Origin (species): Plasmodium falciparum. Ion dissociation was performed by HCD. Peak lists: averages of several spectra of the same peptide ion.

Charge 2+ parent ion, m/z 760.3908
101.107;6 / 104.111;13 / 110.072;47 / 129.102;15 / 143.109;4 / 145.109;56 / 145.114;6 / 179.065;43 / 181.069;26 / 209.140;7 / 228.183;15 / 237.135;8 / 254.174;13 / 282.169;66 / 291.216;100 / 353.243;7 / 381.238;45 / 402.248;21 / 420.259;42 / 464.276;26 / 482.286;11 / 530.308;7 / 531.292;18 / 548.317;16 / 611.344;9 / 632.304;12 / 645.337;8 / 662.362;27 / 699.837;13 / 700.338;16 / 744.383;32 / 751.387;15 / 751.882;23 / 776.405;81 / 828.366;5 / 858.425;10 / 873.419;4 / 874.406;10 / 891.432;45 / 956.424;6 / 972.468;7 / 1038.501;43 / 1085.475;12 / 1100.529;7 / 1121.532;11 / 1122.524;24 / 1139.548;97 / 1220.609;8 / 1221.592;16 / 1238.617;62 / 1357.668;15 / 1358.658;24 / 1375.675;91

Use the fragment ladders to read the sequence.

Since the precursor at m/z 760.3908 has charge 2+, its neutral mass is 1518.767 Da.

Reading the y ions from the C-terminus, with water plus a proton (19.018) as the start:
y1 291.216: +272.198 = K(+144.10)
y2 420.259: +129.043 = E
y3 548.317: +128.058 = Q
y4 662.362: +114.045 = N
y5 776.405: +114.043 = N
y6 891.432: +115.027 = D
y7 1038.501: +147.069 = F
y8 1139.548: +101.047 = T
y9 1238.617: +99.069 = V
From the final y ion to the whole peptide (MH+): 281.16 = H with the terminal +144.10

b fragments, read from the N-terminus, starting with one proton (1.007):
b1 282.169: +281.162 = H with the terminal +144.10
b2 381.238: +99.069 = V
b3 482.286: +101.048 = T
b5 744.383: +262.097 = maybe D + F, or M + M; order not shown
b6 858.425: +114.042 = N
b7 972.468: +114.043 = N
b8 1100.529: +128.061 = Q
Subtract the last b ion from the whole peptide (MH+, less water): 401.23 = maybe E + K(+144.10); order not shown

Matched peptide: [iTRAQ4plex]-HVTFDNNQEK[iTRAQ4plex]. Calculated mass: 1518.767 Da.

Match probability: 0.99
Labelled peaks:
y1: 291.216
y8: 1139.548
y5: 776.405
b1: 282.169
y9: 1238.617
whole tag: 145.109
H immonium: 110.072
b2: 381.238
y6: 891.432
y7: 1038.501
y2: 420.259
b5: 744.383
y4: 662.362
b3-H2O: 464.276
y8-NH3: 1122.524
precursor-NH3++: 751.882
y2-H2O: 402.248
y3-NH3: 531.292
y9-NH3: 1221.592
y3: 548.317
precursor-H2O++: 751.387
a1: 254.174
b3: 482.286
y8-H2O: 1121.532
y6-NH3: 874.406
b6: 858.425
b4-H2O: 611.344
y4-NH3: 645.337
y9-H2O: 1220.609
a2: 353.243
b7: 972.468
b8: 1100.529
y3-H2O: 530.308
y6-H2O: 873.419